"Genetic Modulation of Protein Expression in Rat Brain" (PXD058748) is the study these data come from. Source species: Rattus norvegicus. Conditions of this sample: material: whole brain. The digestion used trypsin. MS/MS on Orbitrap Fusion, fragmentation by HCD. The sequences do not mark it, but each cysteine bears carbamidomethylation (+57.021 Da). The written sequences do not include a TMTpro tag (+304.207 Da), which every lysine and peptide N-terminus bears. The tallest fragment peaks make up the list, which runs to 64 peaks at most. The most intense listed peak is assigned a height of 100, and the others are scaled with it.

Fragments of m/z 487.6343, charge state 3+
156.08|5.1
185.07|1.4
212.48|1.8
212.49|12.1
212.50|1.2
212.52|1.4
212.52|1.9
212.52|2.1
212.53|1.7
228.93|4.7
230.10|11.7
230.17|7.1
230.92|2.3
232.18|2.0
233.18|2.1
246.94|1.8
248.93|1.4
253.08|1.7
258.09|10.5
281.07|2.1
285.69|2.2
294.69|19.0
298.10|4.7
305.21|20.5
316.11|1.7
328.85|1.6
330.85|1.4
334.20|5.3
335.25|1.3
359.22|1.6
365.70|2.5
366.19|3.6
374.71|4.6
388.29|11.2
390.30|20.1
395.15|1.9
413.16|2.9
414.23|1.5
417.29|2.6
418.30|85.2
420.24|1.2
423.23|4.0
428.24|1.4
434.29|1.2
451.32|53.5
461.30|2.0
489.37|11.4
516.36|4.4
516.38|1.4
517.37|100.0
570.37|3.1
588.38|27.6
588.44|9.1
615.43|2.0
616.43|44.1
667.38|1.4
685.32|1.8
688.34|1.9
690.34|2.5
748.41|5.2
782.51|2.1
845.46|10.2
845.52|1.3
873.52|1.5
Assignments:
  451.32 y1 +K
  588.38 y2 +H
  294.69 y2²⁺
  748.41 y3 +C
  374.71 y3²⁺
  845.46 y4 +P
  423.23 y4²⁺
  418.30 b1 +L
  517.37 b2 +V
  616.43 b3 +V
  873.52 b5 +PC
  434.29 y1-NH3
  570.37 y2-H2O
  366.19 y3-NH3²⁺
  390.30 a1
  489.37 a2
  588.44 a3
  845.52 a5
  230.10 int PC-CO
  258.09 int PC
  298.10 int CH
  395.15 int PCH
  305.21 cleaved tag
ID: LVVPCHK
P(correct): 0.99
Modified residues: only the fixed ones | Monoisotopic mass: 1459.8830 Da | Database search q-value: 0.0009 | Source protein: Tyrosine-protein kinase Fyn (Fyn, Q62844)